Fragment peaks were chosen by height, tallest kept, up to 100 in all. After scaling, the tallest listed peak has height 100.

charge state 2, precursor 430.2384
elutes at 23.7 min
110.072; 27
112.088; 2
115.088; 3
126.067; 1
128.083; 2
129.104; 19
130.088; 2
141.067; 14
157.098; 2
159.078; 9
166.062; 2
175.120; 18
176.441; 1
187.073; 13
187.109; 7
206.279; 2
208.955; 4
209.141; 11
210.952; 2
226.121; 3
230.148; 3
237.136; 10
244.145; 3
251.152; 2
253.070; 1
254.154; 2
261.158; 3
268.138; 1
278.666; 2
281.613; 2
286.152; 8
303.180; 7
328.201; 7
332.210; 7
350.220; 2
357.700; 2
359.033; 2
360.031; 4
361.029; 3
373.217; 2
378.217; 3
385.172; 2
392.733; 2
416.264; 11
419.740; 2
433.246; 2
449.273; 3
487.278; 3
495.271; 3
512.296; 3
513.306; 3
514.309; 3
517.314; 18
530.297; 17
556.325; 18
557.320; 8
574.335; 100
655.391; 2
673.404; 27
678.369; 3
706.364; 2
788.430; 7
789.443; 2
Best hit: ADVGTLQR - very high, 99%
Modifications: none; Chemical formula: C35H62N12O13; Precursor error: +7.3 ppm; Share of listed intensity explained: 58%; Protein: Delta(3,5)-Delta(2,4)-dienoyl-CoA isomerase, mitochondrial (ECH1, Q13011); Residues: 204-211; Taxon: Homo sapiens; Stretches of unproven order: none
Identified fragments:
ion	m/z
y5+	574.34
y6+	673.40
int VG-CO	129.10
y5-H2O+	556.33
y1+	175.12
y4+	517.31
b2+	187.07
y3+	416.26
a2+	159.08
y2-NH3+	286.15
y2+	303.18
y6-H2O++	328.20
y7+	788.43
y6-H2O+	655.39
int VG	157.10
y5-H2O++	278.67
imm(R-NH3)	112.09

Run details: Source organism: Homo sapiens. Fragment ions were generated by HCD.